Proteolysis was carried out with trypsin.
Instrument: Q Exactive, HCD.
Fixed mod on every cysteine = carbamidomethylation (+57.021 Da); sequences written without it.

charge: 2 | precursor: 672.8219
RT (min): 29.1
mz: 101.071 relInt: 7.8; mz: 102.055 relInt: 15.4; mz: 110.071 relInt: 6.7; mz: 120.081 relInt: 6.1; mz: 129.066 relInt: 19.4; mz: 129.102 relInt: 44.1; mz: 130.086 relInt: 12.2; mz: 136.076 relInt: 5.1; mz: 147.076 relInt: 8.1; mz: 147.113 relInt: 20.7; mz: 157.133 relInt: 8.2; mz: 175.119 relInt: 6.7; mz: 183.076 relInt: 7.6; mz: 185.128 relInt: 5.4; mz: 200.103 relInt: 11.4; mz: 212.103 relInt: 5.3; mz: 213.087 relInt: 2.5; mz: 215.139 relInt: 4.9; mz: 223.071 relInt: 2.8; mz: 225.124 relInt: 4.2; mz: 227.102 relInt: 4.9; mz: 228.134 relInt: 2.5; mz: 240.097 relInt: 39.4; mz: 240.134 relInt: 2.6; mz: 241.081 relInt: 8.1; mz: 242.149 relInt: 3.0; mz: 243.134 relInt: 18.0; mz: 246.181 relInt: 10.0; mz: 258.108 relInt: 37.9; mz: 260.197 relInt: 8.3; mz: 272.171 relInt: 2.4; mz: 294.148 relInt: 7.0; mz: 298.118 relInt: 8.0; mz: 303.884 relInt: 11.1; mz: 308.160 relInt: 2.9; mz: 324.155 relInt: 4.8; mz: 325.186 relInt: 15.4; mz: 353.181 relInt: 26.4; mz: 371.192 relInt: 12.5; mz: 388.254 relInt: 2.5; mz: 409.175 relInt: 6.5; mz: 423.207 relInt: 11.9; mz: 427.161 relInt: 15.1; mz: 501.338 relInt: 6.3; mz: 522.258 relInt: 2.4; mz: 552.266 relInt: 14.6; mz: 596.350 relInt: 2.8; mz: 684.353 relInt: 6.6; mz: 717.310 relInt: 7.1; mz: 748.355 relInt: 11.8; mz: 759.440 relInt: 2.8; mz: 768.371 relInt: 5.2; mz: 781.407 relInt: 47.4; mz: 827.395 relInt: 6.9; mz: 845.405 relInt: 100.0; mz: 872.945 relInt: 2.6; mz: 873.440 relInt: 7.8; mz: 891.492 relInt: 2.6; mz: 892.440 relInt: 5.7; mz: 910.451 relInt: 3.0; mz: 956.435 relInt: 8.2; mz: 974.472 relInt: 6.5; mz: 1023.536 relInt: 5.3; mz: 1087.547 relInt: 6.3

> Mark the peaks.
147.113 → y1
294.148 → y2
409.175 → y3
522.258 → y4
748.355 → y6
845.405 → y7
423.207 → y7 2+
258.108 → b2
371.192 → b3
129.102 → y1-H2O
130.086 → y1-NH3
684.353 → y6-CH4SO
781.407 → y7-CH4SO
827.395 → y7-H2O
910.451 → y8-CH4SO
956.435 → y8-H2O
1023.536 → y9-CH4SO
240.097 → b2-H2O
241.081 → b2-NH3
353.181 → b3-H2O
102.055 → a1
215.139 → LE-CO internal
225.124 → LE-H2O internal
227.102 → EP internal
242.149 → QL internal
243.134 → LE internal
324.155 → EPP internal
552.266 → PPEID internal
101.071 → Q immonium

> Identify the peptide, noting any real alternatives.
EQLEPPEIDM(+15.99)K
Certainty: confident

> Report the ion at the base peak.
m/z 845.405 is assigned as y7, that is, the last 7 residues (PPEIDMK), charge 1+.

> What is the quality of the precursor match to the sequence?
The deviation from the calculated m/z of 672.8212 is +1.0 ppm.

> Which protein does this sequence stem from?
Titin (TTN, Q8WZ42), residues 27396 to 27406.